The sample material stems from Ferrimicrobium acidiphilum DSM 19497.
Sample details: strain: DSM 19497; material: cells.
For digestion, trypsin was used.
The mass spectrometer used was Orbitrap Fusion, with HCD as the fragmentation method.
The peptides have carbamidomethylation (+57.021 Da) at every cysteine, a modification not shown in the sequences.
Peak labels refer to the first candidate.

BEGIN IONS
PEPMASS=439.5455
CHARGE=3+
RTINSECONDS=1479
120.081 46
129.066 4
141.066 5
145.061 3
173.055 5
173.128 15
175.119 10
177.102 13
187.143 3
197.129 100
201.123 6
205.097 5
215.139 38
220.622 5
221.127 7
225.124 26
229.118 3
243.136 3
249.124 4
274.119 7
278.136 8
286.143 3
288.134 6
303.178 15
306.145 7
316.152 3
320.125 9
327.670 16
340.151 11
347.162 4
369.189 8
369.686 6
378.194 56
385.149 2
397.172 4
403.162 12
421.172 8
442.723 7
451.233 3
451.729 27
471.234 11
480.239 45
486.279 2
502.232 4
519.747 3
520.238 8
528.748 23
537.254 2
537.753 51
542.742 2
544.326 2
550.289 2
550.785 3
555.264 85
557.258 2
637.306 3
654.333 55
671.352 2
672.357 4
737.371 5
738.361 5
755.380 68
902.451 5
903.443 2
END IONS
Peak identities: y1 at 175.119, y2 at 303.178, y3++ at 220.622, y4 at 555.264, y4++ at 278.136, y5 at 654.333, y5++ at 327.670, y6 at 755.380, y6++ at 378.194, y7 at 902.451, y7++ at 451.729, y8++ at 480.239, y9++ at 537.753, b2 at 243.136, y4-H2O at 537.254, y5-NH3 at 637.306, y6-H2O at 737.371, y6-NH3 at 738.361, y6-H2O++ at 369.189, y7-H2O++ at 442.723, y8-H2O++ at 471.234, y9-H2O++ at 528.748, b2-H2O at 225.124, b3-H2O at 340.151, b4-H2O at 397.172, a2 at 215.139, int DG-CO at 145.061, int DG at 173.055, int TV-CO at 173.128, int GF-CO at 177.102, int TV at 201.123, int GF at 205.097, int FT-CO at 221.127, int LD at 229.118, int FT at 249.124, int GFT-H2O at 288.134, int GFT at 306.145, int TVD at 316.152, int DGF at 320.125, int DGFT at 421.172, imm(F) at 120.081
What it could be:
1. ELDGFTVDHQR (prob. 99%)
Theoretical neutral mass: 1315.6157 Da | Precursor mass error: -0.8 ppm | Intensity explained: 79% | Order not fixed by the main ion series: E1-L2